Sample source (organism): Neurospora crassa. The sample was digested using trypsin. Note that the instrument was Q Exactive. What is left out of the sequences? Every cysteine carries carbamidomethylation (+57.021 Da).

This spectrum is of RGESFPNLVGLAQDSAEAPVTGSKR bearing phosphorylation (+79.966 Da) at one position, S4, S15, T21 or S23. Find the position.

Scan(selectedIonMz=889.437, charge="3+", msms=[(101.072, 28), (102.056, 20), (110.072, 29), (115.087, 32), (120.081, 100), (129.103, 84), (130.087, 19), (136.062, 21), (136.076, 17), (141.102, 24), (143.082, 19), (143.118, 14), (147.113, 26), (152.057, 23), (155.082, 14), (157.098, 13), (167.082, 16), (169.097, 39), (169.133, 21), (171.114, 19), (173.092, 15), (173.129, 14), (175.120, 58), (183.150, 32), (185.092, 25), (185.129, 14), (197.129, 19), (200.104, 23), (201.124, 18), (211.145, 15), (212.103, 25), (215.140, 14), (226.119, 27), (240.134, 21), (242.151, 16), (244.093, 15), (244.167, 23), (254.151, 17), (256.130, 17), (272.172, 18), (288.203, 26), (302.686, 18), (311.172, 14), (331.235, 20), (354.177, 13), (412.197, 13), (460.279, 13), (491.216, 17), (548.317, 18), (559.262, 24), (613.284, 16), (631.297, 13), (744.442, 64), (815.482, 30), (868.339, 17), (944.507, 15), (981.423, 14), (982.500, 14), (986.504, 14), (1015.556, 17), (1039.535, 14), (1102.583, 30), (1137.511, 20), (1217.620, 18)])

The modification must be on S4, not on S15, to fit y(11) at 1102.583, b(10) at 1137.511 and y(12) at 1217.620. The modification must be on S4, not on T21, to fit y(7) at 744.442, y(8) at 815.482 and y(11) at 1102.583. There is a fit between y(7) at 744.442, y(8) at 815.482 and y(11) at 1102.583 and S4, and none between y(7) at 744.442, y(8) at 815.482 and y(11) at 1102.583 and S23. RGES[+79.9663]FPNLVGLAQDSAEAPVTGSKR, with S4 as the site.

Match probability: 0.99
What each peak is: Q immonium (101.072), E immonium (102.056), F immonium (120.081), y(1) (175.120), internal GLA (242.151), b(4)-H3PO4 (412.197), b(8) 2+ (491.216), y(5) (548.317), b(5)-H3PO4 (559.262), y(7) (744.442), y(8) (815.482), b(7) (868.339), b(8) (981.423), y(10) (1015.556), b(10)-H3PO4 (1039.535), y(11) (1102.583), b(10) (1137.511), y(12) (1217.620)